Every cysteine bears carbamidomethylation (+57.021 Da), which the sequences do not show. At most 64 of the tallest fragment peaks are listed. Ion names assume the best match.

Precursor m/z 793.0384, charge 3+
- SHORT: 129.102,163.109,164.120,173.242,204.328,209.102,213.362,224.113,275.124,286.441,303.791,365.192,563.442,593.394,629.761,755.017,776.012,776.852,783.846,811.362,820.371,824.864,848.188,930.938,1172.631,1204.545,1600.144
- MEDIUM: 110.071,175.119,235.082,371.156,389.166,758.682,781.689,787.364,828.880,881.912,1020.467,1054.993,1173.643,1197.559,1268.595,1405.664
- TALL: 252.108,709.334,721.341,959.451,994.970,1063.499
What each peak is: 721.341 y6, 252.108 b2, 994.970 y18(2+), 1063.499 y19(2+), 959.451 y17(2+), 709.334 y19(3+), 787.364 precursor-NH3(3+), 235.082 b2-NH3, 110.071 imm. H, 389.166 b3, 175.119 y1, 371.156 b3-H2O, 1054.993 y19-NH3(2+), 828.880 b15(2+), 224.113 a2, 755.017 y20(3+), 209.102 internal-HA, 930.938 y16(2+), 820.371 b15-NH3(2+), 365.192 b7(2+), 824.864 y14(2+), 275.124 internal-HH
Likeliest peptide: NHHAGVICERPGVNDPNFGMR (0.90)
Elemental formula: C99H153N35O30S2; Calculated monoisotopic mass: 2376.0964 Da; Error: -1.3 ppm; Matched intensity: 72%

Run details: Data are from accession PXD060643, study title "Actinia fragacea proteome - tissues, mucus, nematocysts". organism=Actinia fragacea. The enzyme used for digestion was trypsin. The measurements were made on Q Exactive HF.